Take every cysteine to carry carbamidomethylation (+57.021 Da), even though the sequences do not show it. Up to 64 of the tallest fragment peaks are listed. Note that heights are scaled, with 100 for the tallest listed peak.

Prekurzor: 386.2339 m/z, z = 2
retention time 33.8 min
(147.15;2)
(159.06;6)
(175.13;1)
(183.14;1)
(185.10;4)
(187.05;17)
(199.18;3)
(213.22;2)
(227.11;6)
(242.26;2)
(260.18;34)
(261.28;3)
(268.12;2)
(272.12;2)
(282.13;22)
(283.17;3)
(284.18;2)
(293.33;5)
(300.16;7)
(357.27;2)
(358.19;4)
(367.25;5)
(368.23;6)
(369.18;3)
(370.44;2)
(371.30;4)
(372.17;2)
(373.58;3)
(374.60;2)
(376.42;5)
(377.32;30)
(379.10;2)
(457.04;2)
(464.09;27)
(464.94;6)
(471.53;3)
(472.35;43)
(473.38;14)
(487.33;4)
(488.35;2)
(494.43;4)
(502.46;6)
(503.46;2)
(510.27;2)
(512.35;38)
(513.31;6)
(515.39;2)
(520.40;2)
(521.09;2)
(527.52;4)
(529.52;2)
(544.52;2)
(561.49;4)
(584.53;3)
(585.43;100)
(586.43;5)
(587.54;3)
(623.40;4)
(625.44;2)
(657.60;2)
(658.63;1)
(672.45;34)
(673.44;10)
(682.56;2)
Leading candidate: VSLPDIK - 98%
Formula: C35H62N8O11
Monoisotopic mass: 770.4538 Da
Intensity explained: 70%
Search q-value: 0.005
What each peak is: 585.43 y5, 472.35 y4, 512.35 b5, 260.18 y2, 672.45 y6, 377.32 parent-H2O 2+, 282.13 b3-H2O, 187.05 b2, 473.38 y4 isotope, 673.44 y6 isotope, 300.16 b3, 159.06 a2, 513.31 b5 isotope, 586.43 y5 isotope, 147.15 y1, 357.27 y3-H2O

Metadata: Species listed for the study: Mycoplasmoides genitalium G37 and Mycoplasma mycoides subsp. capri str. GM12. Conditions of this sample: strain: JCVI-Syn3A; material: membrane-enriched cell fraction; genotype: synthetic minimal genome; medium: SP4 medium with 3 mg/mL maltose; time: stationary phase; extract: trypsin/Lys-C digest, C18 cleanup. Digestion of the proteins employed trypsin. Note that the instrument was LTQ Orbitrap Velos Pro. Low-resolution MS/MS; allow 0.5 m/z on fragment masses.